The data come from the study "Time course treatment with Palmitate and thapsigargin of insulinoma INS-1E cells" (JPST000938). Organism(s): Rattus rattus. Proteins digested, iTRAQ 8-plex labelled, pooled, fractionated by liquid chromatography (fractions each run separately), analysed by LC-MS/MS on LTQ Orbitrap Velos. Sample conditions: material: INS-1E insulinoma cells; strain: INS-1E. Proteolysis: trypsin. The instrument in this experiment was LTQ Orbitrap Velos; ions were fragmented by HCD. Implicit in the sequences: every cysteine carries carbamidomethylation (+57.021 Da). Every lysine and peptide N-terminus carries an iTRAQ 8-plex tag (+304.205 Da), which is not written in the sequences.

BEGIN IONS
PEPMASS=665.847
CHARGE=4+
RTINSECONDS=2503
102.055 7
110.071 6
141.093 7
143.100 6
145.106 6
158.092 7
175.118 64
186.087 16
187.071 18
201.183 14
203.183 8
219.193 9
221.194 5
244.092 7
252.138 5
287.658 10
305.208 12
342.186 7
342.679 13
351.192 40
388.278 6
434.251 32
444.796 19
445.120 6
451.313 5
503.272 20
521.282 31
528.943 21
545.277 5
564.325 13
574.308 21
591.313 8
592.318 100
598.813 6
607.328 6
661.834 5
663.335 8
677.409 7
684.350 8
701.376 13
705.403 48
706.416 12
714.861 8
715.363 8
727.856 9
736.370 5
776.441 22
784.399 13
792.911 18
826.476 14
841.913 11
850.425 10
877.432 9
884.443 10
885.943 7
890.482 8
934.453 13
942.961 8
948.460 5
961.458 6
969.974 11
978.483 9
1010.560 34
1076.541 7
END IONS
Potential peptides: {"ESALANADLEEIRQDQGQGRR": 0.99}
Modified residues: only the fixed ones; Theoretical neutral mass: 2659.3581 Da; Matched intensity: 76%; Bonds covered: 12 of 20; Neutral mass: 2659.359 Da
Peak labels: 592.318 (b3), 175.118 (y1), 705.403 (b4), 351.192 (y6++), 434.251 (b1), 521.282 (b2), 776.441 (b5), 528.943 (y13+++), 574.308 (b3-H2O), 503.272 (b2-H2O), 187.071 (internal-AD), 792.911 (y13++), 186.087 (internal-AN), 934.453 (y16-NH3++), 784.399 (y13-NH3++), 342.679 (y6-NH3++), 564.325 (a3), 701.376 (y6), 305.208 (whole tag), 706.416 (b4 isotope), 969.974 (y17-NH3++), 841.913 (y14-NH3++), 850.425 (y14++), 877.432 (y15-NH3++), 727.856 (y12-NH3++), 978.483 (y17++), 684.350 (y6-NH3), 890.482 (b6), 663.335 (y11-NH3++), 942.961 (y16++), 342.186 (internal-QGR), 158.092 (y1-NH3), 244.092 (internal-QD), 885.943 (y15++), 1076.541 (b8), 677.409 (a4), 102.055 (imm. E), 607.328 (y10++), 598.813 (y10-NH3++), 736.370 (y12++)